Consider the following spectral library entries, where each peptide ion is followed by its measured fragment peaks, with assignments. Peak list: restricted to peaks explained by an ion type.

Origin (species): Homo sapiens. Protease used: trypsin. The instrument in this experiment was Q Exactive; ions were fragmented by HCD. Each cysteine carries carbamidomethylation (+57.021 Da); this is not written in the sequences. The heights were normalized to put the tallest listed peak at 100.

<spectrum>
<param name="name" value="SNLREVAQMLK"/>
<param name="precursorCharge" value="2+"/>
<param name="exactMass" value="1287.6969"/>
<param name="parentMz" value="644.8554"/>
<MZ>101.07 104.05 129.10 130.09 147.11 202.08 242.19 260.20 391.24 449.74 590.33 636.34 699.38 770.41 818.44 870.48 898.47 1001.52 1029.51 1114.60 1142.60</MZ>
<rel_int>9 27 46 35 63 9 6 42 13 21 7 7 14 33 9 11 100 38 91 33 36</rel_int>
<label>"Q immonium" "M immonium" "y1-H2O" "y1-NH3" "y1" "b2" "y2-H2O" "y2" "y3" "b8^2" "y5" "precursor-NH3^2" "b6" "b7" "y7" "a8" "b8" "a9" "b9" "a10" "b10"</label>
</spectrum>
Confidence: 99%

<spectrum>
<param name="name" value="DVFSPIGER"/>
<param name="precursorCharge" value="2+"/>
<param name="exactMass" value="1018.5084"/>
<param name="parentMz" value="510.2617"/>
<MZ>120.08 175.12 183.15 187.11 207.11 211.14 215.10 235.11 286.16 329.68 344.16 361.18 362.17 394.21 474.27 553.31 554.29 571.32 640.34 641.32 658.35 787.41 805.42</MZ>
<rel_int>49 11 8 100 11 3 29 9 29 3 5 13 7 2 8 2 6 72 2 2 56 7 95</rel_int>
<label>"F immonium" "y1" "int. PI-CO" "a2" "int. FS-CO" "int. PI" "b2" "int. FS" "y5^2" "y6^2" "b3-H2O" "y3" "b3" "y7-H2O^2" "y4" "y5-H2O" "y5-NH3" "y5" "y6-H2O" "b6-H2O" "y6" "y7-H2O" "y7"</label>
</spectrum>
Confidence: 99%